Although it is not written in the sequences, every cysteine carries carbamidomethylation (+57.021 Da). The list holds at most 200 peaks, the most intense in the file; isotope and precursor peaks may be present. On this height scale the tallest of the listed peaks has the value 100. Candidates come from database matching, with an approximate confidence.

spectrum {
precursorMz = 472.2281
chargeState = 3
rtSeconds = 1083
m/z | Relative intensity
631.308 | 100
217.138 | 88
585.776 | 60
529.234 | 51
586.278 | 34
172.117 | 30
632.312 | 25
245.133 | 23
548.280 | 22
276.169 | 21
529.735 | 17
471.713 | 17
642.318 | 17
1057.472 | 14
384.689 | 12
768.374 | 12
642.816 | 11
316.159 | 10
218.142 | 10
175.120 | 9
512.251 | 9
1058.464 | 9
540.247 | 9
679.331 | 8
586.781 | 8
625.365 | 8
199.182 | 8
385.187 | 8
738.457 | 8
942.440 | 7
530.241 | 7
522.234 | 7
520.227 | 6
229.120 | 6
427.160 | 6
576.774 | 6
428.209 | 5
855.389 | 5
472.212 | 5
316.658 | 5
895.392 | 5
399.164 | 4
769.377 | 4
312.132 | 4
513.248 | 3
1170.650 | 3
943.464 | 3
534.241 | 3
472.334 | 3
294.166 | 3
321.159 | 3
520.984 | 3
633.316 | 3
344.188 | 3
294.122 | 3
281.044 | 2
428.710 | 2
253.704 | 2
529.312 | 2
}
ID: MLIDASH[Oxidation]PEETR
Confidence in the match: 0.99
Alternative assignments: n/a
Intensity explained: 71%
Bond coverage: 8 of 11
Observed mass: 1413.662 Da
Order taken from the database: A5-S6, P8-E10
Matched peaks: 175.120 [y1+], 217.138 [a2+], 218.142 [a2+ isotope], 229.120 [int(ID)], 245.133 [b2+], 276.169 [y2+], 294.122 [int(ASH[Oxidation]-H2O)], 312.132 [int(ASH[Oxidation])], 316.159 [y5++], 316.658 [y5++ isotope], 427.160 [int(DASH[Oxidation])], 520.227 [y9-H2O++], 529.234 [y9++], 529.735 [y9++ isotope], 530.241 [y9++ 2nd isotope], 576.774 [y10-H2O++], 585.776 [y10++], 586.278 [y10++ isotope], 586.781 [y10++ 2nd isotope], 631.308 [b6+], 632.312 [b6+ isotope], 633.316 [b6+ 2nd isotope], 642.318 [y11++], 642.816 [y11++ isotope], 942.440 [y8+], 1057.472 [y9+]

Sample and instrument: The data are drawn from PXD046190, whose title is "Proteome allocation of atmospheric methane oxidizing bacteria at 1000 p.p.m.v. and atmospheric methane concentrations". The study covers Methylocystis rosea SV97 and Methylocapsa palsarum. Sample details: strain: MG08; material: cells from filter culture. The proteins underwent trypsin digestion. The mass spectrometer used was Orbitrap Exploris 480, with HCD as the fragmentation method.